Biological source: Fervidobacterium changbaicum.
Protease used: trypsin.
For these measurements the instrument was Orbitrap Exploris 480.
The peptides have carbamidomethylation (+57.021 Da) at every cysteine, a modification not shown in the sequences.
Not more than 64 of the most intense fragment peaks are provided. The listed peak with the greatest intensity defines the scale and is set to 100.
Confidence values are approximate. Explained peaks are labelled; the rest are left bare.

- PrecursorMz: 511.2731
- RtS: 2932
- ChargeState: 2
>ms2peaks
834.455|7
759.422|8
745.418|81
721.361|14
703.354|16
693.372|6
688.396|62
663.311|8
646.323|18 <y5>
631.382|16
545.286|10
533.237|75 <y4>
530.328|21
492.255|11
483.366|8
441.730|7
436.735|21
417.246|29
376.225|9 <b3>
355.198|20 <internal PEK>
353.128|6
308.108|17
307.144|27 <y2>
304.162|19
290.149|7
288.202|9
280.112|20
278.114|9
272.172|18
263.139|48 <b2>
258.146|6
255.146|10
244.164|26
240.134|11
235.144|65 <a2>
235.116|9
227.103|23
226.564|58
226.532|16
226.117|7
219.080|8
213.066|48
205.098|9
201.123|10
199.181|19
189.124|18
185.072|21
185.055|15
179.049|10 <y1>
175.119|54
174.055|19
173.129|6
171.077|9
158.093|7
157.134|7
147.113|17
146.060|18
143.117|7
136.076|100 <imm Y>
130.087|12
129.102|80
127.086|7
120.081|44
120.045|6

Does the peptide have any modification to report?
No modification to report.

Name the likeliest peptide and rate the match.
YVIIPEKC
Match probability: 0.95

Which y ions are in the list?
y1, y2, y4 and y5.

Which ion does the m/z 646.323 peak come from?
mz=646.323; ion=y5; description=the last 5 residues (IPEKC), charge 1+

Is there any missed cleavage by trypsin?
After K7; 1 in total.

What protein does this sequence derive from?
4Fe-4S dicluster domain-containing protein (CBS1_01715, A0ABX5QUE9), residues 568 to 575.